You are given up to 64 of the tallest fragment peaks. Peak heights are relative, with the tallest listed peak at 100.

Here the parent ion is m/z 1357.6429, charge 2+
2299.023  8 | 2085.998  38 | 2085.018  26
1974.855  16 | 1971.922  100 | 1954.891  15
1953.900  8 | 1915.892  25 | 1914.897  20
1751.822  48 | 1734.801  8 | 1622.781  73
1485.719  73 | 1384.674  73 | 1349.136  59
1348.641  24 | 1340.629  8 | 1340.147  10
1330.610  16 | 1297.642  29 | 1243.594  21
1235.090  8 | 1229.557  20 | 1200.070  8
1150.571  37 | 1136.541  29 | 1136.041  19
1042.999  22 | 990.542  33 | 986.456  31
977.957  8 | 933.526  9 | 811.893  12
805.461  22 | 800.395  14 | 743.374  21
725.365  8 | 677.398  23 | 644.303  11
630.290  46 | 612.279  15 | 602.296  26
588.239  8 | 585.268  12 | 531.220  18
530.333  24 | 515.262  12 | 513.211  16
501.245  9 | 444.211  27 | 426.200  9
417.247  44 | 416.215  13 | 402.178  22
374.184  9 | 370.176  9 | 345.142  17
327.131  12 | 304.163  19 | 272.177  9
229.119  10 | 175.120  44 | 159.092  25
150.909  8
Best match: VESGAWIGYEHTSFC[+57.0215]GQQFILER
ID confidence: 99%
Alternative assignments: none close
Modifications: carbamidomethylation on C15; Molecular formula: C122H176N32O37S; Precursor error: +4.3 ppm; Intensity explained: 84%; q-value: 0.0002; Observed mass: 2713.271 Da
What each peak is:
- 175.120: y1
- 304.163: y2
- 417.247: y3
- 530.333: y4
- 677.398: y5
- 805.461: y6
- 933.526: y7
- 990.542: y8
- 1150.571: y9
- 1297.642: y10
- 1384.674: y11
- 1485.719: y12
- 1622.781: y13
- 811.893: y13++
- 1751.822: y14
- 1914.897: y15
- 1971.922: y16
- 986.456: y16++
- 1042.999: y17++
- 1136.041: y18++
- 1200.070: y20++
- 1243.594: y21++
- 229.119: b2
- 444.211: b5
- 630.290: b6
- 743.374: b7
- 800.395: b8
- 1229.557: b11
- 1330.610: b12
- 1734.801: y14-NH3
- 1953.900: y16-H2O
- 1954.891: y16-NH3
- 426.200: b5-H2O
- 612.279: b6-H2O
- 725.365: b7-H2O
- 416.215: a5
- 602.296: a6
- 1348.641: precursor-H2O++
- 1349.136: precursor-NH3++
- 345.142: int. ESGA
- 402.178: int. SGAW
- 531.220: int. YEHT
- 159.092: immonium W
- 1136.541: y18++ iso1
- 1915.892: y15 iso1

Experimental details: The origin of the sample is Homo sapiens. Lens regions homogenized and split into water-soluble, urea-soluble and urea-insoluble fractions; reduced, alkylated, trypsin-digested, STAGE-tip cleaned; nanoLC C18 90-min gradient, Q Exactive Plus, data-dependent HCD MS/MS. Sample details: material: lens fiber cells; extract: urea-insoluble fraction; lens region: outer nucleus. The proteins underwent trypsin digestion. The data were collected using HCD fragmentation.